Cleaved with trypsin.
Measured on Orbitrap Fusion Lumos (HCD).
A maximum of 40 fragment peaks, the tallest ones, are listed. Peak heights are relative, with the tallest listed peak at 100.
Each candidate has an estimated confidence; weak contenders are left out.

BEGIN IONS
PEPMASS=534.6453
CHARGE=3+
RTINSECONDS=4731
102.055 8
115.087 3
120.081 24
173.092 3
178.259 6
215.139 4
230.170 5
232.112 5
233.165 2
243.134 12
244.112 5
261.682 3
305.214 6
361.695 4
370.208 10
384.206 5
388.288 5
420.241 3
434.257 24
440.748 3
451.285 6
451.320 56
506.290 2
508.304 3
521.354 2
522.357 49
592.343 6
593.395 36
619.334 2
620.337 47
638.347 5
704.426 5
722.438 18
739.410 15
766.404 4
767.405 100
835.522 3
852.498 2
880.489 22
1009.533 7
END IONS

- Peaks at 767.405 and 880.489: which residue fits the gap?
  The two peaks differ by 113.084; this matches leucine or isoleucine (L/I), residue mass 113.084.

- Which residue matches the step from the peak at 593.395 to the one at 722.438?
  Observed 129.043, residue mass 129.043, matched to glutamate (E).

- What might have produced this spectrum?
  (+304.21)-EWFLEAAK(+304.21) (99%)

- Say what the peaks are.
  767.405 = b3, 451.320 = y1, 522.357 = y2, 620.337 = b2, 593.395 = y3, 434.257 = b1, 120.081 = imm(F), 880.489 = b4, 722.438 = y4, 739.410 = a3, 243.134 = internal LE, 102.055 = imm(E), 1009.533 = b5, 305.214 = intact tag, 592.343 = a2, 704.426 = y4-H2O, 215.139 = internal LE-CO, 261.682 = y2++, 835.522 = y5, 852.498 = a4

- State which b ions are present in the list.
  b1, b2, b3, b4 and b5.

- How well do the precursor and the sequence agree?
  The expected m/z is 534.6443, making the error +1.9 ppm.

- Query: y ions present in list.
  y1, y2, y3, y4 and y5.

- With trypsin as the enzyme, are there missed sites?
  No missed cleavages.